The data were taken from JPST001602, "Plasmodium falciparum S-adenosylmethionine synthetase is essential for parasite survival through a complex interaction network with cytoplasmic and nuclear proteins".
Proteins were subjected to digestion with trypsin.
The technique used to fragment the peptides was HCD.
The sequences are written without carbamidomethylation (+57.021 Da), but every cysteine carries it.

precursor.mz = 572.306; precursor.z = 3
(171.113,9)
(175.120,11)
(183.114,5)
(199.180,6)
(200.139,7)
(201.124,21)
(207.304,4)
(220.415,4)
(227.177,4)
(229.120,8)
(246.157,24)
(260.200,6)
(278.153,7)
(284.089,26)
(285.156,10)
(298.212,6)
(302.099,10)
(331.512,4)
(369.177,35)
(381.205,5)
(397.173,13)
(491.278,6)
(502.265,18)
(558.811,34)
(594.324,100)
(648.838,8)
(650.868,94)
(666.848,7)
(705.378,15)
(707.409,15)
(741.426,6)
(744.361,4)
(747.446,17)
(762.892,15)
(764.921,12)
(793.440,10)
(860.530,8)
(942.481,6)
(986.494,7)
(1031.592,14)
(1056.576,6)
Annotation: y1 = 175.120, y2 = 246.157, y6²⁺ = 381.205, y8²⁺ = 502.265, y9²⁺ = 558.811, y10²⁺ = 594.324, y11²⁺ = 650.868, y12²⁺ = 707.409, y13²⁺ = 764.921, y14²⁺ = 793.440, b3 = 302.099, y6-NH3 = 744.361, y8-NH3 = 986.494, b3-H2O = 284.089, b4-H2O = 397.173, int IL-CO = 199.180, int DI-CO = 201.124, int IL = 227.177, int DI = 229.120, int ILA = 298.212
Candidate peptides:
- EGDILALLETEREAR (confidence 0.99)
Modified residues: none
Calculated monoisotopic mass: 1713.8897 Da
Intensity explained: 68%
Bond coverage: 10 of 14
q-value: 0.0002